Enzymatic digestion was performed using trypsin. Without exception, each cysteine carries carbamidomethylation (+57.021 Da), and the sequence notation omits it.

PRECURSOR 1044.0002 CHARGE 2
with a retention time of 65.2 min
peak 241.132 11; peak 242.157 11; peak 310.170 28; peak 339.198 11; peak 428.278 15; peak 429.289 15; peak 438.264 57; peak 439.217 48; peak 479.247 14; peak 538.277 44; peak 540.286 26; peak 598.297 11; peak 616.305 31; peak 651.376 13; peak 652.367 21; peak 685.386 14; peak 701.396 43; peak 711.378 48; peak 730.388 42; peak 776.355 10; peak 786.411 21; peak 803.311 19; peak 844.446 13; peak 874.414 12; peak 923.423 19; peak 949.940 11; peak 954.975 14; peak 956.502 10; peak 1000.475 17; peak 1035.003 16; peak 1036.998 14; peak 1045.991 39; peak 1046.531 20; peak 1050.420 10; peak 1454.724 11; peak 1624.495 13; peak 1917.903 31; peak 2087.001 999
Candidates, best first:
1. GLATLCIGGGMGCSTIVEKY, probability 90%
Modified residues: only the fixed ones; Formula: C88H147N23O29S3; Monoisotopic mass: 2085.9897 Da; Bonds covered: 7 of 19; Stretches of unproven order: G1-A3, T4-C6, I7-G8, G9-T15, K19-Y20
Marked peaks:
peak 241.132 11 none; peak 242.157 11 none; peak 310.170 28 y2+; peak 339.198 11 none; peak 428.278 15 none; peak 429.289 15 none; peak 438.264 57 b5-H2O+; peak 439.217 48 y3+; peak 479.247 14 none; peak 538.277 44 y4+; peak 540.286 26 none; peak 598.297 11 b6-H2O+; peak 616.305 31 b6+; peak 651.376 13 y5+; peak 652.367 21 none; peak 685.386 14 none; peak 701.396 43 none; peak 711.378 48 b7-H2O+; peak 730.388 42 none; peak 776.355 10 none; peak 786.411 21 b8+; peak 803.311 19 none; peak 844.446 13 none; peak 874.414 12 none; peak 923.423 19 y17++; peak 949.940 11 y18-H2O++; peak 954.975 14 none; peak 956.502 10 none; peak 1000.475 17 none; peak 1035.003 16 parent-H2O++; peak 1036.998 14 none; peak 1045.991 39 none; peak 1046.531 20 none; peak 1050.420 10 none; peak 1454.724 11 none; peak 1624.495 13 none; peak 1917.903 31 none; peak 2087.001 999 none